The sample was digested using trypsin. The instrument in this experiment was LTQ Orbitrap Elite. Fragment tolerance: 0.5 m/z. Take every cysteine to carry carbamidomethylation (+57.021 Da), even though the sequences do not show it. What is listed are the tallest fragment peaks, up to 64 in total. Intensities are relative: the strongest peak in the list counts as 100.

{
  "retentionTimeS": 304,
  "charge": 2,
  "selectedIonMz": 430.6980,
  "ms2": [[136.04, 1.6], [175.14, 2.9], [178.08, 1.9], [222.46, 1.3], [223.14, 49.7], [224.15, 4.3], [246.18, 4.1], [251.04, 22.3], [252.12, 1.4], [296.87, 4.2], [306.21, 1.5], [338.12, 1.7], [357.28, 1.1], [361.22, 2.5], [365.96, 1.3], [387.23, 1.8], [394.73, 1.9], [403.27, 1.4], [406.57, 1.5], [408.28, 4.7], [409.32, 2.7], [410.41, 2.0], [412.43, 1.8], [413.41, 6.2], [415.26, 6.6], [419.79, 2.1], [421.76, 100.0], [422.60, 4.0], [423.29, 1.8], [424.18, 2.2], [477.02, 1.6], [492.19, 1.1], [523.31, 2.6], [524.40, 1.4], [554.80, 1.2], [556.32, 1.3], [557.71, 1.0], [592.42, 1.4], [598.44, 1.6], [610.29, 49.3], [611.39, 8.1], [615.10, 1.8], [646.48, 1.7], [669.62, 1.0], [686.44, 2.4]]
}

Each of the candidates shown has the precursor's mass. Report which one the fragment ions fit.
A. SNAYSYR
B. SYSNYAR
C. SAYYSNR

Result: B, SYSNYAR.

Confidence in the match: high
Assigned peaks:
175.14	y1
223.14	a2
246.18	y2
251.04	b2
421.76	p-H2O^2
424.18	a4
523.31	y4
610.29	y5
611.39	y5 M+1
686.44	b6